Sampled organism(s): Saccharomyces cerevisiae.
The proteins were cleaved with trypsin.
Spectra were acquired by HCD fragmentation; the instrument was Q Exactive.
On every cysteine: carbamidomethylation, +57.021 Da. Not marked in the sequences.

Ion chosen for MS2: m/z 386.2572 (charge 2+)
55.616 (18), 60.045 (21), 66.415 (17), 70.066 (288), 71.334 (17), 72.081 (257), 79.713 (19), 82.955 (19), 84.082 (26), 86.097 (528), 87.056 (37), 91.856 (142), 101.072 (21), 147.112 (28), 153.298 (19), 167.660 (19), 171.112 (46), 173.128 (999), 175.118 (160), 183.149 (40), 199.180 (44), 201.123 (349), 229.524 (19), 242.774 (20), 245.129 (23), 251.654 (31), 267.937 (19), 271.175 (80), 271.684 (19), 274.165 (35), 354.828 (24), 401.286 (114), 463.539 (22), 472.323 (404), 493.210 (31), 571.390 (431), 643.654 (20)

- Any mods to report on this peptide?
  No, none to report.

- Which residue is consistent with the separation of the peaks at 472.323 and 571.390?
  Gap 99.067: valine (V), residue mass 99.068.

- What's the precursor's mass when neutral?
  Computed: 770.500 Da. Method: (m/z − 1.00728) × 2.

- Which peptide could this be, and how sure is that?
  #1 SLVAILR [90%]

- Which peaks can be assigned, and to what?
  175.12 y1
401.29 y3
472.32 y4
571.39 y5
201.12 b2
271.18 y2-NH3
60.05 a1
173.13 a2
171.11 internal VA
72.08 Imm-V
86.10 Imm-L/I